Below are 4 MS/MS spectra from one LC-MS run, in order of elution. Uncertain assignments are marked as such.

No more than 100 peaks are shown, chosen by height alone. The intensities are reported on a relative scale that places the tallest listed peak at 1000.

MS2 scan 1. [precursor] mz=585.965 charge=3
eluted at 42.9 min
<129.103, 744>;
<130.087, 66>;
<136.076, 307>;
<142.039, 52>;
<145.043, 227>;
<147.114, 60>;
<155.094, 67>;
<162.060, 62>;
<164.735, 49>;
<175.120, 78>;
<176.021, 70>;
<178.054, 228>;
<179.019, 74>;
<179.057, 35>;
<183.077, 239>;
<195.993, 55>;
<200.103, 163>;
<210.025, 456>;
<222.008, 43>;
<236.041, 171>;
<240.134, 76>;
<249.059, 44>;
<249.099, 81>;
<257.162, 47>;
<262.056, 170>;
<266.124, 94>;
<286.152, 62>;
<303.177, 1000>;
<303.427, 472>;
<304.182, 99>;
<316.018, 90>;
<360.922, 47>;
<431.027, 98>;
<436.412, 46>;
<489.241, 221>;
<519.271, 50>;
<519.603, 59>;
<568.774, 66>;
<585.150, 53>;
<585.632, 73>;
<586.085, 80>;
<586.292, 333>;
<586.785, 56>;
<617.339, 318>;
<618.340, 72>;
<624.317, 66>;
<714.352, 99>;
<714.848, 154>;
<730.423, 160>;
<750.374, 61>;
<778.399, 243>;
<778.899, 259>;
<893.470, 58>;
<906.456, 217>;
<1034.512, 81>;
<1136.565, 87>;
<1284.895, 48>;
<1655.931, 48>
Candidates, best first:
1) AQKYQNEYIKADQR as its M+1 isotope [secure, 98%]
Calculated monoisotopic mass: 1753.8747 Da
Intensity explained: 43%
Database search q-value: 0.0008
Source protein: Large ribosomal subunit protein uL30 (Dvir\GJ17944, B4M9C2)
Peak assignments: 303.177 -> y_2; 617.339 -> y_5; 136.076 -> Imm-Y; 778.899 -> y_12^2+ iso1; 778.399 -> y_12^2+; 183.077 -> b_2-NH3; 489.241 -> y_4; 200.103 -> b_2; 730.423 -> y_6; 714.848 -> y_11^2+ iso1; 714.352 -> y_11^2+; 304.182 -> y_2 iso1; 1136.565 -> y_9; 175.120 -> y_1; 585.632 -> prec^3+; 618.340 -> y_5 iso1; 286.152 -> y_2-NH3; 519.603 -> y_12^3+ iso1; 519.271 -> y_12^3+

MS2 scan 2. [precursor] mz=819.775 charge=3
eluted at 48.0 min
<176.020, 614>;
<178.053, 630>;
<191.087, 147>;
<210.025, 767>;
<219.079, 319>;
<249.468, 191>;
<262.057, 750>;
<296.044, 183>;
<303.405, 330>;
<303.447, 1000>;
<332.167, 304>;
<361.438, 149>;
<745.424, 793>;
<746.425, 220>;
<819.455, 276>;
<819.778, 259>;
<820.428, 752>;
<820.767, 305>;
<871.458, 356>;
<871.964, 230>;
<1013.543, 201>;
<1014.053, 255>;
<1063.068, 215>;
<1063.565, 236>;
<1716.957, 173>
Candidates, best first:
1) SMIVANVKGNAGGQQQKPSVSTVR as its M+1 isotope [uncertain, 60%]
Peak assignments: 745.424 -> y_7; 871.458 -> y_17^2+; 219.079 -> b_2; 332.167 -> b_3; 1014.053 -> y_20^2+ iso1; 1063.565 -> y_21^2+ iso1; 871.964 -> y_17^2+ iso1; 746.425 -> y_7 iso1; 1063.068 -> y_21^2+; 1013.543 -> y_20^2+; 191.087 -> a_2

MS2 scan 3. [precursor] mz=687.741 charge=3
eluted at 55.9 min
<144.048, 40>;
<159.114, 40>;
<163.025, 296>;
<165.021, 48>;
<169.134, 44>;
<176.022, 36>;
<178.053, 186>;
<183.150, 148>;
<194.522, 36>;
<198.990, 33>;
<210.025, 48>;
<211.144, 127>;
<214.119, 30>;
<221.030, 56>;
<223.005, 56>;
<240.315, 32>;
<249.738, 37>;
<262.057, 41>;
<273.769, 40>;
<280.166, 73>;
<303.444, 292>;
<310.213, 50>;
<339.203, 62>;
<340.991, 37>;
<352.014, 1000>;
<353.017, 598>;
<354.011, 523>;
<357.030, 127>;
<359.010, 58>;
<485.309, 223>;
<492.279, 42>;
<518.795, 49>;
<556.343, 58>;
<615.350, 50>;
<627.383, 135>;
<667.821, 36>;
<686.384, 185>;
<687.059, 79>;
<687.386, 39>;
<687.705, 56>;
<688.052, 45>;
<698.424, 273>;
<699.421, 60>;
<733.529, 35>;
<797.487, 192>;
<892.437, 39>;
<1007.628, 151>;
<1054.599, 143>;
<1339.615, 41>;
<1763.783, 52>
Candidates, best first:
1) AKATTAAAPVTAPLVAAAPVAAK [probable, 90%]
Calculated monoisotopic mass: 2060.1994 Da
Intensity explained: 24%
Peak assignments: 698.424 -> y_8; 485.309 -> y_5; 797.487 -> y_9; 1007.628 -> y_11; 1054.599 -> b_12; 627.383 -> y_7; 339.203 -> int AAPV; 556.343 -> y_6; 310.213 -> int PLV; 615.350 -> b_7; 518.795 -> b_12-H2O^2+; 492.279 -> b_11^2+; 214.119 -> int AAA

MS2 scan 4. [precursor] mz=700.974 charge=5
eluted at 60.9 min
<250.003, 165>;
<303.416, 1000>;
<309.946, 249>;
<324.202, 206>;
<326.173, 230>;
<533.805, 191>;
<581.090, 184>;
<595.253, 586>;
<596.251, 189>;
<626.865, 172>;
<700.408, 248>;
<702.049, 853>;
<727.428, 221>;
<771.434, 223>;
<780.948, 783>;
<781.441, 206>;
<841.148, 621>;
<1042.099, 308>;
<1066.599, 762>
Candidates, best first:
1) GGHVEDPTADPLDISLAHLPATPKPELPAQQKR as its M+2 isotope [uncertain, 60%]
Peak assignments: 780.948 -> y_14^2+; 1066.599 -> y_9; 595.253 -> b_6; 326.173 -> int DPL; 727.428 -> y_6; 533.805 -> y_9^2+; 596.251 -> b_6 iso1

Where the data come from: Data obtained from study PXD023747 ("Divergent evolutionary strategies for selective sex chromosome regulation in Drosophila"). The sample was prepared from Drosophila virilis. FLAG pull-down; on-bead trypsin digestion, reduction, alkylation, desalting; Ultimate 3000 nanoLC, 15 cm ReproSil C18-AQ column, 50-min acetonitrile gradient; Q Exactive HF, data-dependent top-10 acquisition, label-free. Experimental condition: treatment: FLAG pull-down of MSL2vir-FLAG; extract: anti-FLAG affinity purification, on-bead tryptic digest. Protease used: trypsin. Run on Q Exactive HF, fragmented with HCD.